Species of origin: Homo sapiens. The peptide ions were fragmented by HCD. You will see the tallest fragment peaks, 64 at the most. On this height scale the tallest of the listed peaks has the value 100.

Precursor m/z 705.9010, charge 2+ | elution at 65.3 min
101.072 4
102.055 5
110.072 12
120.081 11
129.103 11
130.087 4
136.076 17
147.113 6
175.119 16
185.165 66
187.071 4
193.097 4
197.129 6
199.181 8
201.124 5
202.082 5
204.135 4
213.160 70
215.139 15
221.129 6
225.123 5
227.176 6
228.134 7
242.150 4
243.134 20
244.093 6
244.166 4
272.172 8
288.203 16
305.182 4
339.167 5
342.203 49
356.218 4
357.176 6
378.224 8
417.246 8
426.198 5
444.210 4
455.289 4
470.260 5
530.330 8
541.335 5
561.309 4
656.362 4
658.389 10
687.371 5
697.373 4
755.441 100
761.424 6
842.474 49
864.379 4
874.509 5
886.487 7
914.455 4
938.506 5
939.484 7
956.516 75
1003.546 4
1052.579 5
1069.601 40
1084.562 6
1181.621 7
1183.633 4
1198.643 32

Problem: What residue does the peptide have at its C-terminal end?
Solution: R = arginine.

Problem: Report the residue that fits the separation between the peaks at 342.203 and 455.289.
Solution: Taking the difference yields 113.086, in agreement with leucine or isoleucine (L/I), residue mass 113.084.

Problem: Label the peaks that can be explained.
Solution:
| m/z | ion |
|---|---|
| 175.119 | y1 |
| 288.203 | y2 |
| 417.246 | y3 |
| 530.330 | y4 |
| 658.389 | y6 |
| 755.441 | y7 |
| 378.224 | y7++ |
| 842.474 | y8 |
| 956.516 | y9 |
| 1069.601 | y10 |
| 1198.643 | y11 |
| 213.160 | b2 |
| 342.203 | b3 |
| 455.289 | b4 |
| 656.362 | b6 |
| 938.506 | y9-H2O |
| 939.484 | y9-NH3 |
| 1052.579 | y10-NH3 |
| 1181.621 | y11-NH3 |
| 185.165 | a2 |
| 202.082 | NS internal |
| 215.139 | LE-CO internal |
| 225.123 | LE-H2O internal |
| 228.134 | LN internal |
| 242.150 | GAI internal |
| 243.134 | LE internal |
| 339.167 | ELN-H2O internal |
| 356.218 | LEL internal |
| 357.176 | ELN internal |
| 444.210 | ELNS internal |
| 470.260 | LELN internal |
| 102.055 | imm. E |

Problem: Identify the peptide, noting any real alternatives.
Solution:
* VLELNSPGAIELR: secure

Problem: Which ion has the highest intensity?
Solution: That peak, m/z 755.441, is y7: the last 7 residues (PGAIELR), charge 1+.